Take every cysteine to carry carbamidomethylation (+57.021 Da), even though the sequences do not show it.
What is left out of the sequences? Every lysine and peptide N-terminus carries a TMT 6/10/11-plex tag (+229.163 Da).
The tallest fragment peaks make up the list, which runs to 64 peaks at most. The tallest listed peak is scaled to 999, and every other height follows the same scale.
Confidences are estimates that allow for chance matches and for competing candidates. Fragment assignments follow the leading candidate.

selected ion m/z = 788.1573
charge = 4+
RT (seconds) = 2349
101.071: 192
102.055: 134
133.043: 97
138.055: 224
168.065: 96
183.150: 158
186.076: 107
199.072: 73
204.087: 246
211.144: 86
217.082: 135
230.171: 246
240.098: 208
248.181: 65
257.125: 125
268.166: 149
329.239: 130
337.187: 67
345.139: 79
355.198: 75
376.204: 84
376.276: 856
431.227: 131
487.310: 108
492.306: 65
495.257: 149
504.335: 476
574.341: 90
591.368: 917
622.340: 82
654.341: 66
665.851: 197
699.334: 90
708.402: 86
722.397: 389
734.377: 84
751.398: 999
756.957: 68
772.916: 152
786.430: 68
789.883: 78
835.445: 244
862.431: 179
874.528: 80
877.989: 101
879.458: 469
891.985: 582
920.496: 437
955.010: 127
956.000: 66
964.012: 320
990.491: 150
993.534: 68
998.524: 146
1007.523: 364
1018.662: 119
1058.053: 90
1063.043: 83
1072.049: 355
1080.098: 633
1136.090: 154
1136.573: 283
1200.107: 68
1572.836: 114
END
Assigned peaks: 376.276 = y1 +K, 504.335 = y2 +Q, 591.368 = y3 +S, 751.398 = y4 +C, 376.204 = y4++, 879.458 = y5 +Q, 1007.523 = y6 +Q, 622.340 = b9++, 665.851 = b10++ +S, 722.397 = b11++ +I, 1572.836 = b12 +E, 835.445 = b13++ +P, 891.985 = b14++ +L, 920.496 = b15++ +G, 964.012 = b16++ +S, 1072.049 = b18++ +SE, 1136.090 = b19++ +Q, 1200.107 = b20++ +Q, 487.310 = y2-NH3, 574.341 = y3-NH3, 734.377 = y4-NH3, 862.431 = y5-NH3, 431.227 = y5-H2O++, 990.491 = y6-NH3, 495.257 = y6-H2O++, 955.010 = b16-H2O++, 998.524 = b17-H2O++, 1063.043 = b18-H2O++, 183.150 = int. PL-CO, 199.072 = int. SE-H2O, 211.144 = int. PL, 217.082 = int. SE, 257.125 = int. QQ, 268.166 = int. PLG, 345.139 = int. SEQ, 355.198 = int. PLGS, 101.071 = imm. Q, 102.055 = imm. E, 133.043 = imm. C(cam), 230.171 = cleaved tag
Assignment: WSSTRPEVASIEPLGSSEQQCSQK
Estimated probability: 99%
Monoisotopic mass: 3148.5865 Da
Mass error: +4.3 ppm
Intensity explained: 75%
Source protein: Nuclear pore membrane glycoprotein 210 (Nup210, P11654)
Taxon: Rattus norvegicus
Observed mass: 3148.600 Da
Residues the ladder does not order: W1-A9, S17-E18

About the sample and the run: The material is from Rattus norvegicus. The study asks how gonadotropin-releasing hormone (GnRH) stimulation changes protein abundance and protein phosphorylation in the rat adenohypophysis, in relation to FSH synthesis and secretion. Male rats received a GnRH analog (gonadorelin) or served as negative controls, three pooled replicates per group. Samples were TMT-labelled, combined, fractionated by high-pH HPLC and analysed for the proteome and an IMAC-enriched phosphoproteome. Sample details: material: adenohypophysis; multiplexed conditions: negative control and GnRH (gonadorelin) treated. Proteins were cut into peptides with trypsin. Spectra from Q Exactive HF, fragmentation method HCD.